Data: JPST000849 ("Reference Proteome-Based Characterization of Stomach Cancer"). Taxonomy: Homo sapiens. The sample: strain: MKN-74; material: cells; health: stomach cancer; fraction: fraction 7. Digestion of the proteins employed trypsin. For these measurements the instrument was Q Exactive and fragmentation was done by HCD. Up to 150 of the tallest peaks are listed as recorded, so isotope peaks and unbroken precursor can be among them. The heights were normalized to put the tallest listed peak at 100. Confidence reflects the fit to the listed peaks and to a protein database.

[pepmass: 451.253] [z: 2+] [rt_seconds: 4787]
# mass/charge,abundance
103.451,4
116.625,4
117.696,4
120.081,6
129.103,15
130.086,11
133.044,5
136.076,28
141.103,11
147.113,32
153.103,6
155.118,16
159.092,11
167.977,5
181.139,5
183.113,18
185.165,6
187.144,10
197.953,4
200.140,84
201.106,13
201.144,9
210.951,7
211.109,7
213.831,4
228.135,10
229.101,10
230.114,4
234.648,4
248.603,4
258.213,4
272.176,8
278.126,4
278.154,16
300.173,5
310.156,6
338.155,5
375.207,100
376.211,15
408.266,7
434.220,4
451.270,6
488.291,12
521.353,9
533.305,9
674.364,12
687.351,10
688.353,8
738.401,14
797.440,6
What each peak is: 375.207 -> y3 | 200.140 -> a2 | 147.113 -> y1 | 278.154 -> y2 | 129.103 -> y1-H2O | 376.211 -> y3 isotope | 201.106 -> internal-PM-CO | 488.291 -> y4 | 674.364 -> y5 | 159.092 -> imm(W) | 130.086 -> y1-NH3 | 229.101 -> internal-PM | 228.135 -> b2 | 201.144 -> a2 isotope | 272.176 -> internal-IW-CO | 211.109 -> b2-NH3 | 300.173 -> internal-IW
Best candidate: NIWIPMK (prob. 0.99)
Modified residues: none
Chemical formula: C43H68N10O9S
Calculated mass: 900.4891 Da
Intensity explained: 60%
Bonds covered: 5 of 6
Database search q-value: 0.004
From protein: ATP synthase F(0) complex subunit j, mitochondrial (ATP5MJ, P56378)
Residues: 8-14